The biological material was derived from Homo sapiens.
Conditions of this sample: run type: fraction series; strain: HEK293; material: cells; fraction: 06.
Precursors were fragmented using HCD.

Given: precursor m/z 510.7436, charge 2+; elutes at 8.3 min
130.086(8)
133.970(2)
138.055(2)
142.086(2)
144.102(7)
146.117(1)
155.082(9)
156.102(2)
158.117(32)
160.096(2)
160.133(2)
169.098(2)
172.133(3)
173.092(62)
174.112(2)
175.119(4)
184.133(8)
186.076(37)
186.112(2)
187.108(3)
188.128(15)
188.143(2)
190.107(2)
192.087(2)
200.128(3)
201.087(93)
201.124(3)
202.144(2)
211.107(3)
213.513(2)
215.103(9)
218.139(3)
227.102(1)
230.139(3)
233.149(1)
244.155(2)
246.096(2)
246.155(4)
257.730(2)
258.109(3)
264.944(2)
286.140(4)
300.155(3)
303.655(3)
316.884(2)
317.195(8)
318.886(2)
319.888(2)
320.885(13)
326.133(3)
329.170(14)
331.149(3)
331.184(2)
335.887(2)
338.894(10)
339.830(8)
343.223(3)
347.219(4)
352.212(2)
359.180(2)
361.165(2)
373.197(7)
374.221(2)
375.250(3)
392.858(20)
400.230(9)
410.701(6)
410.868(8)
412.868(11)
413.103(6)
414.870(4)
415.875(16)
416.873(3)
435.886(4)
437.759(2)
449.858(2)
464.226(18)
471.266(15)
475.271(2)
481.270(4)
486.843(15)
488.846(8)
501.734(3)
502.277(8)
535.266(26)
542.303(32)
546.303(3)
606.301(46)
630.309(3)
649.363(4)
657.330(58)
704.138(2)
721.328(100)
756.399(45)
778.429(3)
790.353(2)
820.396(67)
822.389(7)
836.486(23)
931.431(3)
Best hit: AEVDAAM(ox)AAR, 0.99
Modified residues: oxidation on M7; Precursor mass error: +2.0 ppm; Measured neutral mass: 1019.473 Da; Residues the ladder does not order: A1-E2
Fragment annotation: a2 = 173.092, y1 = 175.119, internal VD-28 = 187.108, b2 = 201.087, internal VD = 215.103, y2 = 246.155, internal DAA = 258.109, internal VDA = 286.140, b3 = 300.155, y6^2 = 303.655, y3 = 317.195, y7-64^2 = 329.170, y7^2 = 361.165, y4-64 = 400.230, y8^2 = 410.701, y4 = 464.226, y5-64 = 471.266, parent-18^2 = 501.734, y5 = 535.266, y6-64 = 542.303, y6 = 606.301, y7-64 = 657.330, y7 = 721.328, y8-64 = 756.399, y8 = 820.396, y9-18 = 931.431